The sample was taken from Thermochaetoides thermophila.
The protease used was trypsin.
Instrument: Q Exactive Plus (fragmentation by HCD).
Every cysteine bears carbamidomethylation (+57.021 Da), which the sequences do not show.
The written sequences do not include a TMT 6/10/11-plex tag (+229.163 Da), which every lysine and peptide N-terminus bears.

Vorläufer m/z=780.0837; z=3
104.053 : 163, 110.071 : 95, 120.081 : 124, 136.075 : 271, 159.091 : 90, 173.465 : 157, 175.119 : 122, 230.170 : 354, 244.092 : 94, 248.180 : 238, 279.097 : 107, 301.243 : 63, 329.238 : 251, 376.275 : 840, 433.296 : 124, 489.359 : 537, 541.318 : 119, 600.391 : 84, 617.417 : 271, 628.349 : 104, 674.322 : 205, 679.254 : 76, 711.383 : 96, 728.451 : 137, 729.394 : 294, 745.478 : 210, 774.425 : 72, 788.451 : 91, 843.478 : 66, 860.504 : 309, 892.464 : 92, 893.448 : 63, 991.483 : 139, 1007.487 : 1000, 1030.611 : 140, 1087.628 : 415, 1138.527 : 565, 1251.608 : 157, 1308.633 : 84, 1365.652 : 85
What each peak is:
y1 +K 376.275
y2 +I 489.359
y3 +Q 617.417
y4 +Q 745.478
y5 +D 860.504
y7 +GL 1030.611
y8 +G 1087.628
b1 +V 329.238
b3 +PD 541.318
b4 +S 628.349
b5 +T 729.394
b6 +Y 892.464
b7 +D 1007.487
b8 +M 1138.527
b9 +I 1251.608
b10 +G 1308.633
b11 +G 1365.652
y3-NH3 600.391
y4-NH3 728.451
y5-NH3 843.478
b5-H2O 711.383
a1 301.243
internal-DQ 244.092
internal-YD 279.097
internal-PDSTYD 679.254
immonium M 104.053
immonium Y 136.075
cleaved tag 230.170
Assignment: VPDSTYDMIGGLDQQIK [0.99]
PTMs: only the fixed ones
Calculated mass: 2337.2292 Da
Share of listed intensity explained: 82%
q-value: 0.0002
Source protein: 26S proteasome regulatory subunit 8 homolog (CTHT_0007690, G0RYS1)
Protein positions: 126-142
Neutral mass: 2337.229 Da
Order taken from the database: P2-D3